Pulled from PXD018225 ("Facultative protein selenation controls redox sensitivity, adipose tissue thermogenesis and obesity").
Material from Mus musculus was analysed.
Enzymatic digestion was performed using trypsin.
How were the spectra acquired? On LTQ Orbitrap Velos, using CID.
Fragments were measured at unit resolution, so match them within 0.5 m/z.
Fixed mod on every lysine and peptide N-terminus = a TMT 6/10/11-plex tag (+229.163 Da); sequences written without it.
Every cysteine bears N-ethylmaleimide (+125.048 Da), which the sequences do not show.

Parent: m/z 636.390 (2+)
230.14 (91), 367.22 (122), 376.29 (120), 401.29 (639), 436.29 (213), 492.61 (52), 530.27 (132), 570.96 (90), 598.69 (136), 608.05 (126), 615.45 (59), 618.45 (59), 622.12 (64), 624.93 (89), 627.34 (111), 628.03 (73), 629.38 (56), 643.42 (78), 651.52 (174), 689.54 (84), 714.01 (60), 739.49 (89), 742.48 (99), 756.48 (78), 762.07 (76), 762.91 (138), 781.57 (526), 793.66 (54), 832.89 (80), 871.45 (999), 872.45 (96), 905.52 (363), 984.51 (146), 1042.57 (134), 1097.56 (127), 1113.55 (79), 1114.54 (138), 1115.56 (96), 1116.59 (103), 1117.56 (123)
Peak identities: 367.22 [b1+] | 401.29 [y3+] | 436.29 [b5++] | 530.27 [b2+] | 615.45 [a3+] | 627.34 [parent-H2O++] | 629.38 [y5+] | 643.42 [b3+] | 742.48 [y6+] | 756.48 [b4+] | 871.45 [b5+] | 872.45 [b5+ iso1] | 905.52 [y7+] | 984.51 [b6+] | 1097.56 [b7+]
First choice: HYILDLLR
Confidence: 99%
Modifications: only the fixed ones
Calculated mass: 1270.7600 Da
Cleavages seen: 7 of 7
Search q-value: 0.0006
Species: Mus musculus
Neutral mass: 1270.765 Da
Order not fixed by the main ion series: none